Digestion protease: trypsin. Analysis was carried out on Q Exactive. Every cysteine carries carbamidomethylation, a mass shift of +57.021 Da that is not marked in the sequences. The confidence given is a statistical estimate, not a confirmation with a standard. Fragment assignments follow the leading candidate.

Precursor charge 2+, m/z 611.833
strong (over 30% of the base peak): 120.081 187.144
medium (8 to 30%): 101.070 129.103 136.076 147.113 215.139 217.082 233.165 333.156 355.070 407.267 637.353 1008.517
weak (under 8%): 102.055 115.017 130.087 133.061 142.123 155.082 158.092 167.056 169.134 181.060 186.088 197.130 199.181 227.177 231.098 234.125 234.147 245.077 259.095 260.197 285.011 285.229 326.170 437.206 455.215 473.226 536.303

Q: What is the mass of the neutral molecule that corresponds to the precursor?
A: Mass (neutral) 1221.651 Da, computed as (m/z − 1.00728) × 2.

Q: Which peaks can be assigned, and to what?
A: 102.055: immonium E | 120.081: immonium F | 129.103: y1-18 | 130.087: y1-17 | 147.113: y1 | 187.144: a2 | 197.130: b2-18 | 215.139: b2 | 231.098: TE internal | 259.095: EE internal | 260.197: y2 | 326.170: b3-18 | 407.267: y3 | 455.215: b4-18 | 473.226: b4 | 536.303: y4 | 637.353: y5 | 1008.517: y8

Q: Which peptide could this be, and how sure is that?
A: TIEELTEFLK 99%

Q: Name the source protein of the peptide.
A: Proline--tRNA ligase (proS, S5ZW63, Treponema pedis), residues 243 to 252.